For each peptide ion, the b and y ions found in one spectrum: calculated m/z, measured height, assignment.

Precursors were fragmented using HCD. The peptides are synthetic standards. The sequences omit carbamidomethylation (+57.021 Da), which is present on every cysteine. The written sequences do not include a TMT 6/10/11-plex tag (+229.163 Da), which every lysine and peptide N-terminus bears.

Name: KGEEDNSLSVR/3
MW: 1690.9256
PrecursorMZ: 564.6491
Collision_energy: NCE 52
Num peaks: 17
175.119 100 y1
274.187 12 y2
294.218 7 b1^2
322.728 5 b2^2
361.219 14 y3
387.250 21 b3^2
451.771 15 b4^2
474.303 9 y4
509.284 90 b5^2
561.336 9 y5
566.306 31 b6^2
587.428 3 b1
609.822 5 b7^2
675.378 28 y6
790.405 6 y7
919.448 4 y8
1105.512 3 y10

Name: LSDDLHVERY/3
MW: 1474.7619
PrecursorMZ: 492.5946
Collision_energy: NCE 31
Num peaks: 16
338.182 4 y2
343.254 3 b1
352.180 35 y5^2
408.722 14 y6^2
430.286 2 b2
455.745 7 b6^2
466.235 2 y7^2
467.225 15 y3
545.313 15 b3
566.293 59 y4
660.340 100 b4
703.352 20 y5
773.424 35 b5
816.436 2 y6
931.463 1 y7
1133.522 2 y9

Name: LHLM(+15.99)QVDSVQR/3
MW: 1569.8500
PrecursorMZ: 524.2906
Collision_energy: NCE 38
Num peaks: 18
175.119 19 y1
240.660 24 b2^2
297.202 26 b3^2
303.178 7 y2
343.254 33 b1
370.720 24 b4^2
402.246 5 y3
434.749 11 b5^2
480.313 100 b2
489.278 41 y4
489.737 1 y8^2
541.797 2 b7^2
593.397 19 b3
604.305 48 y5
703.373 22 y6
740.433 5 b4
831.432 16 y7
978.467 1 y8

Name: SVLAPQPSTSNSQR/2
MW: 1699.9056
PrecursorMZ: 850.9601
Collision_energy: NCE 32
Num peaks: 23
175.119 13 y1
303.178 2 y2
317.202 32 b1
390.210 3 y3
416.271 52 b2
504.252 2 y4
529.355 77 b3
551.268 2 y10^2
591.284 4 y5
600.392 100 b4
692.332 2 y6
697.445 2 b5
779.364 2 y7
825.503 23 b6
876.417 24 y8
1004.476 3 y9
1009.588 1 b8
1101.528 69 y10
1110.636 1 b9
1172.565 22 y11
1285.650 15 y12
1384.718 5 y13
1526.801 2 b13

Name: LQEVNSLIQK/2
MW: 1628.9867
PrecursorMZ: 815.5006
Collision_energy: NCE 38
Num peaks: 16
343.254 100 b1
376.276 93 y1
471.313 20 b2
504.334 32 y2
600.355 34 b3
617.418 21 y3
699.424 18 b4
730.502 7 y4
813.467 14 b5
817.534 13 y5
900.499 21 b6
931.577 17 y6
1013.583 15 b7
1030.646 7 y7
1126.667 11 b8
1159.688 6 y8

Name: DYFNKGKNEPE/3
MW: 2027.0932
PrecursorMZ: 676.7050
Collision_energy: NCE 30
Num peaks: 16
148.060 6 y1
245.113 76 y2
345.197 100 b1
508.260 18 b2
563.818 41 b5^2
592.329 12 b6^2
630.372 24 y7^2
655.329 18 b3
687.393 24 y8^2
760.927 18 y9^2
769.372 12 b4
770.958 6 b7^2
827.980 12 b8^2
842.459 53 y10^2
892.501 24 b9^2
902.478 18 y6

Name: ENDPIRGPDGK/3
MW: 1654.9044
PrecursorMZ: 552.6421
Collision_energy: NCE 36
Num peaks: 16
323.192 2 y4^2
351.703 1 y5^2
359.213 3 b1
429.753 2 y6^2
433.297 19 y2
473.256 3 b2
477.764 4 b6^2
534.822 100 y8^2
548.324 2 y3
588.283 63 b3
612.315 16 b9^2
645.377 3 y4
649.357 3 y10^2
685.335 2 b4
702.398 10 y5
798.419 2 b5

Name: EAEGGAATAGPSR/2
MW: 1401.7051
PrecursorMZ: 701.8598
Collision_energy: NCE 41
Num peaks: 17
175.119 100 y1
359.213 45 b1
416.225 7 y4
430.250 16 b2
487.262 9 y5
559.292 25 b3
616.314 8 b4
673.335 17 b5
744.373 37 b6
787.406 7 y9
815.410 28 b7
844.427 43 y10
916.457 27 b8
973.470 8 y11
987.494 20 b9
1044.507 50 y12
1228.601 17 b12

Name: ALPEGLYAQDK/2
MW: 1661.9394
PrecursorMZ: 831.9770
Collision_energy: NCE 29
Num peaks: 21
301.207 46 b1
376.276 52 y1
414.291 100 b2
491.303 9 y2
619.361 9 y3
625.335 8 y9^2
640.387 11 b4
681.877 6 y10^2
690.398 12 y4
697.408 4 b5
810.492 10 b6
853.462 12 y5
966.546 2 y6
973.556 6 b7
1023.567 11 y7
1044.593 3 b8
1152.610 3 y8
1172.651 2 b9
1249.663 53 y9
1287.678 16 b10
1362.747 7 y10

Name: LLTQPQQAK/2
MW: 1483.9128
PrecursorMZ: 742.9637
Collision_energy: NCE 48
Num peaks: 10
343.254 100 b1
376.276 34 y1
447.313 28 y2
456.338 49 b2
557.386 31 b3
575.371 13 y3
685.445 18 b4
703.430 4 y4
800.483 25 y5
910.556 3 b6

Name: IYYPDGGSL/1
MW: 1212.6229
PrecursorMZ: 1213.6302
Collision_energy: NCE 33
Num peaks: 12
343.254 59 b1
448.204 1 y5
506.318 100 b2
545.257 32 y6
669.381 72 b3
708.320 9 y7
766.434 1 b4
871.383 2 y8
881.461 27 b5
938.482 4 b6
995.504 4 b7
1082.536 3 b8

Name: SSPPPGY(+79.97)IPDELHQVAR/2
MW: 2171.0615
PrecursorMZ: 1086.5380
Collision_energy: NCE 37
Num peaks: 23
175.119 20 y1
246.156 6 y2
317.202 55 b1
345.224 6 y3
404.234 100 b2
473.283 14 y4
501.287 8 b3
598.340 3 b4
610.342 15 y5
723.426 18 y6
787.872 18 y13^2
836.398 44 y14^2
852.469 53 y7
884.925 11 y15^2
914.429 3 b14^2
967.496 4 y8
995.444 7 b7
1064.548 44 y9
1108.528 7 b8
1177.632 8 y10
1477.683 12 y12
1574.736 16 y13
1768.842 9 y15

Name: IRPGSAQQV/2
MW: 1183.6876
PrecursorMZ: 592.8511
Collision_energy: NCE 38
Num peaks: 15
118.086 9 y1
246.145 17 y2
327.218 2 b4^2
343.254 9 b1
370.734 9 b5^2
406.253 18 b6^2
470.282 85 b7^2
499.355 14 b2
534.312 100 b8^2
686.347 13 y7
740.462 6 b5
811.499 15 b6
842.448 8 y8
939.557 42 b7
1067.616 4 b8

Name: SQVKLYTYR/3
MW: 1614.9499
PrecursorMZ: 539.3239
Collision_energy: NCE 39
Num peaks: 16
175.119 100 y1
317.202 17 b1
338.182 11 y2
439.230 10 y3
445.261 27 b2
451.297 94 b4^2
507.839 84 b5^2
536.821 12 y6^2
544.329 13 b3
586.355 15 y7^2
589.371 82 b6^2
602.293 13 y4
639.895 73 b7^2
650.385 22 y8^2
715.377 17 y5
721.426 49 b8^2